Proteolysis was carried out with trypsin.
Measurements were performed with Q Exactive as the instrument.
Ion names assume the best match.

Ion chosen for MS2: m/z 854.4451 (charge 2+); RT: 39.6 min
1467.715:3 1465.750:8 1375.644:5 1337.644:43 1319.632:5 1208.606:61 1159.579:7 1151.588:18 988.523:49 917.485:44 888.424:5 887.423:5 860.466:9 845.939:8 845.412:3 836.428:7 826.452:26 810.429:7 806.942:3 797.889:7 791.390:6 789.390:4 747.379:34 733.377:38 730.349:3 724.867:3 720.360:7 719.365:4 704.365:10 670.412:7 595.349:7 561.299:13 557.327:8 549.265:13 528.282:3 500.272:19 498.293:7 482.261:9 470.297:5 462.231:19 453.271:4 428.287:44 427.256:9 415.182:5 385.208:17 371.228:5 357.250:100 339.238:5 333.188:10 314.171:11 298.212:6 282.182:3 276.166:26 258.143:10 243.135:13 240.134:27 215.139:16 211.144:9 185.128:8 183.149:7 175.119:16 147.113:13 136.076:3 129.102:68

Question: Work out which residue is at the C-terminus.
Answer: R = arginine.

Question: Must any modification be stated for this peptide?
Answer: No, none to report.

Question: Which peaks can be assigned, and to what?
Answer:
- y_1 +R, 175.119
- y_2 +T, 276.166
- y_4 +GE, 462.231
- y_5 +V, 561.299
- y_6 +W, 747.379
- y_7 +I, 860.466
- y_8 +G, 917.485
- y_9 +A, 988.523
- y_10 +Y, 1151.588
- y_11 +G, 1208.606
- y_12 +E, 1337.644
- y_13 +K, 1465.750
- y_13²⁺, 733.377
- y_14²⁺ +E, 797.889
- b_2 +IE, 243.135
- b_3 +K, 371.228
- b_4 +E, 500.272
- b_6 +GY, 720.360
- b_7 +A, 791.390
- y_6-NH3, 730.349
- y_12-H2O, 1319.632
- y_13-NH3²⁺, 724.867
- y_14-NH3²⁺, 789.390
- b_4-H2O, 482.261
- a_2, 215.139
- int(EK-H2O), 240.134
- int(EK), 258.143
- Imm-Y, 136.076

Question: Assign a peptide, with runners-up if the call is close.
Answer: IEKEGYAGIWVGETR
Posterior probability: 90%